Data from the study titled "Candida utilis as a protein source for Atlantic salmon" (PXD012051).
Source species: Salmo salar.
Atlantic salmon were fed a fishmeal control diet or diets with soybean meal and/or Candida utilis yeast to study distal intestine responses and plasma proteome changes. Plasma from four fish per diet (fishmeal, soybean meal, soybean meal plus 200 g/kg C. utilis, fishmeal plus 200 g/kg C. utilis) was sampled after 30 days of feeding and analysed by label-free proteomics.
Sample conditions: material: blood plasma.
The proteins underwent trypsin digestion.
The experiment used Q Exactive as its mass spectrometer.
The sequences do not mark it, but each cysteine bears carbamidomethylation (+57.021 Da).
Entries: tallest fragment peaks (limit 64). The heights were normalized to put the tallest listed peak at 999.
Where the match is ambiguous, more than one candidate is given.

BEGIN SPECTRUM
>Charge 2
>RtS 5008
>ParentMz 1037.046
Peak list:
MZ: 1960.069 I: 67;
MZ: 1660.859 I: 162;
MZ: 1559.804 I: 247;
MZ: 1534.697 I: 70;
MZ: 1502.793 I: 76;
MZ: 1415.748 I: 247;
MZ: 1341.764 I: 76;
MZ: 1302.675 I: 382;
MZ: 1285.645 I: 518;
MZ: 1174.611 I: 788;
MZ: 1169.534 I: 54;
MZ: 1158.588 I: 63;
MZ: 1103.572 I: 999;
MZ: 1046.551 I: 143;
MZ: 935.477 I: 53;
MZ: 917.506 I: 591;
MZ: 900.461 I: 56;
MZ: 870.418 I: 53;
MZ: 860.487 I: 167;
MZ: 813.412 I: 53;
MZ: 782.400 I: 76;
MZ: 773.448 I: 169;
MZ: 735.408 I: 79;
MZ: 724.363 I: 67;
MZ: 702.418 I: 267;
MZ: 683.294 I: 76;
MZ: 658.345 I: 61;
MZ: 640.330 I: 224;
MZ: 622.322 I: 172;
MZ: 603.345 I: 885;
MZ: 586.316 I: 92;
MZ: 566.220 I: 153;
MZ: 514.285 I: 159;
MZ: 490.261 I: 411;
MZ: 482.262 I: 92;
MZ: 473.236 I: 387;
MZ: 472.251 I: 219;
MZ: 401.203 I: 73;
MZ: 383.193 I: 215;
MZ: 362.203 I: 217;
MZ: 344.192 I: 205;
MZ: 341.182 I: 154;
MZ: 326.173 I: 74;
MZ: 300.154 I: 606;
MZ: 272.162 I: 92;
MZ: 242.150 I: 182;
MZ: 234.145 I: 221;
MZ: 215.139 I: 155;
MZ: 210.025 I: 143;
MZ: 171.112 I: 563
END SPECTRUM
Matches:
1. GLELTGSIQAGEGSAVLQQSK | firm
PTMs: none; Formula: C87H149N25O33; Monoisotopic mass: 2072.0750 Da; Backbone bonds with an ion: 18 of 20; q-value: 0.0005; Protein match: Complement C4 (LOC106573398, A0ABM3EVL7); Taxon: Salmo salar; Stretches of unproven order: G1-L2, S20-K21
Fragment ions:
b2	171.11
int. LT	215.14
y2	234.15
int. IQ	242.15
a3	272.16
b3	300.15
y3-H2O	344.19
y3	362.20
int. ELTG	401.20
y4-H2O	472.25
y4-NH3	473.24
y4	490.26
b5	514.29
y5-NH3	586.32
y5	603.35
b7-H2O	640.33
b7	658.35
y6	702.42
y7	773.45
y8	860.49
y9-NH3	900.46
y9	917.51
y10	1046.55
y11	1103.57
y12	1174.61
y13-NH3	1285.65
y13	1302.68
y14	1415.75
y15	1502.79
y16	1559.80
y17	1660.86